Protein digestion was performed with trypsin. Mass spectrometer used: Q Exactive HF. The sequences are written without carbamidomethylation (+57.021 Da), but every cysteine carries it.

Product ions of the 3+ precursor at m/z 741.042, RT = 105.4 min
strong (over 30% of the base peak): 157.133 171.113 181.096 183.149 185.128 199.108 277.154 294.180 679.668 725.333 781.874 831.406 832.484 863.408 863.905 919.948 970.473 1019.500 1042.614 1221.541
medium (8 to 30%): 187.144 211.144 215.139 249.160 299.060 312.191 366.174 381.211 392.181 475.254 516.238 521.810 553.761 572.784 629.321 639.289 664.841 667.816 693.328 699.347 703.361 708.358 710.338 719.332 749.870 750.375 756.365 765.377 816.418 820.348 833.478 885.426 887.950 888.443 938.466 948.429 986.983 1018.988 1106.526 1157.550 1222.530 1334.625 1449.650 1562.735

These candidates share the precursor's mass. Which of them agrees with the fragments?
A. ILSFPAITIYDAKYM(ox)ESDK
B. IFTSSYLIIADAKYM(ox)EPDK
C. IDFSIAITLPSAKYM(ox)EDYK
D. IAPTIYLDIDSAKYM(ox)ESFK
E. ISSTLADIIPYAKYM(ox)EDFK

Final answer: D, IAPTIYLDIDSAKYM(ox)ESFK. b and y ions matched in the spectrum: 0 for A, 1 for B, 0 for C, 18 for D and 1 for E.

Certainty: confident
What each peak is:
294.18: y(2)
381.21: y(3)
820.35: y(6)
1019.50: y(8)
1106.53: y(9)
553.76: y(9)^2+
1221.54: y(10)
1334.63: y(11)
667.82: y(11)^2+
1449.65: y(12)
725.33: y(12)^2+
1562.74: y(13)
781.87: y(13)^2+
863.41: y(14)^2+
919.95: y(15)^2+
970.47: y(16)^2+
1018.99: y(17)^2+
679.67: y(17)^3+
185.13: b(2)
277.15: y(2)-NH3
639.29: y(5)-H2O
1157.55: y(10)-CH4SO
693.33: y(12)-CH4SO^2+
749.87: y(13)-CH4SO^2+
831.41: y(14)-CH4SO^2+
887.95: y(15)-CH4SO^2+
938.47: y(16)-CH4SO^2+
157.13: a(2)
312.19: int(PTI)
392.18: int(YLD)
475.25: int(PTIY)
703.36: int(PTIYLD)
750.38: y(13)-CH4SO^2+ iso1
863.91: y(14)^2+ iso1